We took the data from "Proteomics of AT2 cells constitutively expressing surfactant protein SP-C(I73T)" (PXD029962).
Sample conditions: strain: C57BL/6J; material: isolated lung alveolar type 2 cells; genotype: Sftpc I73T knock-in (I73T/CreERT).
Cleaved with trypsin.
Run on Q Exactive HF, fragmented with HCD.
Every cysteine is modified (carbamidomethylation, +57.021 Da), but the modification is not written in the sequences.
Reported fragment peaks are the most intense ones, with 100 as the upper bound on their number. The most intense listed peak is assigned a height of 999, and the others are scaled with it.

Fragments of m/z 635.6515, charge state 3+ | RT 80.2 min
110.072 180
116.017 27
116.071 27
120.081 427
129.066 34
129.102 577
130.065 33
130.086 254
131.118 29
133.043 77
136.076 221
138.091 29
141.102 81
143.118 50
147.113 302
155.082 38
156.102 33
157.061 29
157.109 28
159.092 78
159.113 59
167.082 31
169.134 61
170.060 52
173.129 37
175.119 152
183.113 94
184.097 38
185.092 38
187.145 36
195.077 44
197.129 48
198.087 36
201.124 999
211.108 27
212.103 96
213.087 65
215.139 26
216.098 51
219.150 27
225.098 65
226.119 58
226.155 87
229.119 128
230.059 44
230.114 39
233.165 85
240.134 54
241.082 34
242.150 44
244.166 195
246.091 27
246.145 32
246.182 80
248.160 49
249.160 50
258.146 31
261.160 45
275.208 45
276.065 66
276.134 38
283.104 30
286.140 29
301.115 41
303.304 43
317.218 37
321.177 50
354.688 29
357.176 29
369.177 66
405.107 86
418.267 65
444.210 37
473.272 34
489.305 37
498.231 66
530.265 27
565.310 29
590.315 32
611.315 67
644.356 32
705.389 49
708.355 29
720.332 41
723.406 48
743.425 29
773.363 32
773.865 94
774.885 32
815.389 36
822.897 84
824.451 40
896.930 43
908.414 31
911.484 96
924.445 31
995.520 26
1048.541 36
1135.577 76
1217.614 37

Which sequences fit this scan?
DLQGDIQSHSTSFATAVK 99%

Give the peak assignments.
y1+ at 147.11, y2+ at 246.18, y3+ at 317.22, y3++ at 159.11, y4+ at 418.27, y5+ at 489.31, y7+ at 723.41, y8+ at 824.45, y9+ at 911.48, y10+ at 1048.54, y11+ at 1135.58, y15++ at 774.89, b2+ at 229.12, b3+ at 357.18, y1-H2O+ at 129.10, y1-NH3+ at 130.09, y7-H2O+ at 705.39, b2-H2O+ at 211.11, a2+ at 201.12, internal GDI at 286.14, internal QGD at 301.12, internal DIQS at 444.21, immonium H at 110.07, immonium F at 120.08